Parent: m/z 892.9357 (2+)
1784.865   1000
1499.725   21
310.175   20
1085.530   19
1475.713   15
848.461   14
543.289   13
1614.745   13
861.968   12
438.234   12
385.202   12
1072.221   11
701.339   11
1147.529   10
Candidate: GIDVWEHAYYLQYK (confidence 0.90)
Calculated monoisotopic mass: 1783.8570 Da | Intensity explained: 94% | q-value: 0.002 | Protein: Superoxide dismutase [Mn], mitochondrial (Sod2, P09671) | Location: 181-194 | Cleavage: one end was not made by the enzyme
Peak assignments:
1784.865   1000 p
1499.725   21 y11
310.175   20 y2
1085.530   19 y8
1475.713   15 b12
848.461   14 none
543.289   13 none
1614.745   13 y12
861.968   12 none
438.234   12 y3
385.202   12 b4
1072.221   11 none
701.339   11 none
1147.529   10 none

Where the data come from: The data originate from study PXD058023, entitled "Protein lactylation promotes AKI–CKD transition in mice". The sample originates from Mus musculus. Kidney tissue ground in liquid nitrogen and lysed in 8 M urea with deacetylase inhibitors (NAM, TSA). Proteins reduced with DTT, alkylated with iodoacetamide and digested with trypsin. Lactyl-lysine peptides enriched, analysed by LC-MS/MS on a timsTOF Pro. The sample: material: kidney. The sample was digested using trypsin. Instrument for these spectra: timsTOF Pro. Processing: isotope clusters collapsed and converted to charge 1; other peaks left as measured.